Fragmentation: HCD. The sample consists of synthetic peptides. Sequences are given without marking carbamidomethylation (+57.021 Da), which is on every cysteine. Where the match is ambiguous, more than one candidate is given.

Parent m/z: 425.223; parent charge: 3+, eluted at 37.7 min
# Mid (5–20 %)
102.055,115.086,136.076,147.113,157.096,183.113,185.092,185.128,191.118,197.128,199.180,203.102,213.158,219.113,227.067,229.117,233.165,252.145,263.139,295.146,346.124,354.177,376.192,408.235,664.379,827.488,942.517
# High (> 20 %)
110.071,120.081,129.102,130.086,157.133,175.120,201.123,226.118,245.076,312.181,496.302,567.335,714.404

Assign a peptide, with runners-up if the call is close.
TTEDLFAAIHR
Estimated confidence: confident

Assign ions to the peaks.
m/z 120.081: imm(F)
m/z 567.335: y5
m/z 175.120: y1
m/z 714.404: y6
m/z 496.302: y4
m/z 157.133: int(AI-CO)
m/z 312.181: y2
m/z 201.123: int(DL-CO)
m/z 245.076: int(ED)
m/z 110.071: imm(H)
m/z 203.102: b2
m/z 295.146: y2-NH3
m/z 346.124: int(TED)
m/z 229.117: int(DL)
m/z 185.092: b2-H2O
m/z 227.067: int(ED-H2O)
m/z 102.055: imm(E)
m/z 219.113: int(FA)
m/z 408.235: y3-NH3
m/z 185.128: int(AI)
m/z 942.517: y8
m/z 191.118: int(FA-CO)
m/z 827.488: y7

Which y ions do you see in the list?
y1, y2, y4, y5, y6, y7 and y8.